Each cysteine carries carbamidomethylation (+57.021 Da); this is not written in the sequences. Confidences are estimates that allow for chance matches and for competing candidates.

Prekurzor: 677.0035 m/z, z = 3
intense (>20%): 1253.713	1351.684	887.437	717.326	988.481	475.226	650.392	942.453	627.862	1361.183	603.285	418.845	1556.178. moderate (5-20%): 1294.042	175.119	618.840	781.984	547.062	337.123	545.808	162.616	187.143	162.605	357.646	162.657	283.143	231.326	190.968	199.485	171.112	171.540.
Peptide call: N(+0.98)GLQQLDTAVTGLNQGQDR [0.80]
Precursor neutral mass: 2027.989 Da
Annotation: y1 at 175.12; y4 at 475.23; y5 at 603.29; y6 at 717.33; y8 at 887.44; y9 at 988.48; b9 at 942.45

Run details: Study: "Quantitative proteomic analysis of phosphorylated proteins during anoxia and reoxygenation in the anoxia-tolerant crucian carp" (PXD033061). Derived from Carassius carassius. Sample details: material: brain; extract: phosphopeptides (TiO2 enrichment). The peptides result from digestion with trypsin. The measurements were made on Q Exactive.